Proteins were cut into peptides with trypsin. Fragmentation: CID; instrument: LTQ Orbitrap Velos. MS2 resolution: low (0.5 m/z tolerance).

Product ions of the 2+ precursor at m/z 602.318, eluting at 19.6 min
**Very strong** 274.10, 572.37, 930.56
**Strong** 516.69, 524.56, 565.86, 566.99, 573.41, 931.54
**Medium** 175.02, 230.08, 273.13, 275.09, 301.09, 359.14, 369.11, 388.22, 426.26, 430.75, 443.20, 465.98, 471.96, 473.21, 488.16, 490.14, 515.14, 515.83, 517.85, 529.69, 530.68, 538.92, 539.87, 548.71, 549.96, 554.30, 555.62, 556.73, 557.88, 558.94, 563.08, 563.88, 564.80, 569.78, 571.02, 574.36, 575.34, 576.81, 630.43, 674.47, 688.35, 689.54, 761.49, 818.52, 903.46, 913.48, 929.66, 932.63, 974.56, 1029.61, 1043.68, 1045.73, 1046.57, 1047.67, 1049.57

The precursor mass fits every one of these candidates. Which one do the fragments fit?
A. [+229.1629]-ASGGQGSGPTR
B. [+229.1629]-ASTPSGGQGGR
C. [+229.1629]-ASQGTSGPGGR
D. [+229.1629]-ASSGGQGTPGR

Choose C, [+229.1629]-ASQGTSGPGGR. Series b and y, matched ions: 7 for A, 5 for B, 13 for C and 5 for D.

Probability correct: 99%
Fragment matches:
  175.02 y1
  273.13 a1
  301.09 b1
  369.11 y4-NH3
  388.22 b2
  426.26 y5-NH3
  443.20 y5
  488.16 a3
  674.47 b5
  688.35 y8
  761.49 b6
  818.52 b7
  903.46 y10
  1029.61 b10